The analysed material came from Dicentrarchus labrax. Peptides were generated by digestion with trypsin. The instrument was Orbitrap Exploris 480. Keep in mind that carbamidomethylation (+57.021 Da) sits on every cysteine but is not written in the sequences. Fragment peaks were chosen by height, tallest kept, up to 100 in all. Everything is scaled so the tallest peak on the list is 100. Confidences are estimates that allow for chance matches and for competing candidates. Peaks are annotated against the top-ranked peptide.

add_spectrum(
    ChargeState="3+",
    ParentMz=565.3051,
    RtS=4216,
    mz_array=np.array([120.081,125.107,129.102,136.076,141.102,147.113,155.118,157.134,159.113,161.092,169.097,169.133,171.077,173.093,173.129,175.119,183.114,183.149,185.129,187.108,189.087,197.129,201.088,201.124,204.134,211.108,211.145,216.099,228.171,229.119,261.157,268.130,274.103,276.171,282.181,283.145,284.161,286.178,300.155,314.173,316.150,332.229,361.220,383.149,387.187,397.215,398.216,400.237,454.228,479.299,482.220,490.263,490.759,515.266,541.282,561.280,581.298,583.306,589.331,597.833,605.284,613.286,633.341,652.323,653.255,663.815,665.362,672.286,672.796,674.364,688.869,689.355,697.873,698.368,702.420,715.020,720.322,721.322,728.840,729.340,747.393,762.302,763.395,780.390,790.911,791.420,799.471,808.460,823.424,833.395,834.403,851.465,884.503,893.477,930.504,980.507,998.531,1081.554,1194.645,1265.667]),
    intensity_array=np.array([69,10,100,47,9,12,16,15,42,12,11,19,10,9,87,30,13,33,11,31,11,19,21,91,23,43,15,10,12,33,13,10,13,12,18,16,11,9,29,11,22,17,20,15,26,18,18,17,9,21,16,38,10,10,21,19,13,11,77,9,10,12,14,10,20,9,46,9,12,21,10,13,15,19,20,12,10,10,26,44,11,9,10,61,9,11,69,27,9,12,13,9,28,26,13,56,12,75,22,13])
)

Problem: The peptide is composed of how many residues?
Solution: A total of 16 residues.

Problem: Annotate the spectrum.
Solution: {"y1": 147.113, "y2": 204.134, "y3": 332.229, "y4": 479.299, "y6": 665.362, "y7": 780.390, "y8": 893.477, "y9": 980.507, "y9²⁺": 490.759, "y10": 1081.554, "y10²⁺": 541.282, "y11": 1194.645, "y11²⁺": 597.833, "y12": 1265.667, "y12²⁺": 633.341, "y13²⁺": 697.873, "y14²⁺": 747.393, "y15²⁺": 790.911, "b2": 201.124, "y1-H2O": 129.102, "y2-NH3": 187.108, "y13-H2O²⁺": 688.869, "y13-NH3²⁺": 689.355, "b2-H2O": 183.114, "b3-H2O": 282.181, "a2": 173.129, "internal-ALT": 286.178, "internal-VEA": 300.155, "internal-EAL": 314.173, "internal-SVE": 316.150, "internal-SVEA": 387.187, "Imm-F": 120.081, "y15²⁺ 13C": 791.420}

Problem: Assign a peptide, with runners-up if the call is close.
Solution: LSVEALTSLDGEFKGK (99%)

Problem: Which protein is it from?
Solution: creatine kinase (ckma, A0A8C4GJ74), residues 157 to 172.

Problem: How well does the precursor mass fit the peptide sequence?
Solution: The deviation from the calculated m/z of 565.3051 is 0.0 ppm.

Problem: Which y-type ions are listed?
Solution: y1, y2, y3, y4, y6, y7, y8, y9, y10, y11, y12, y13, y14 and y15.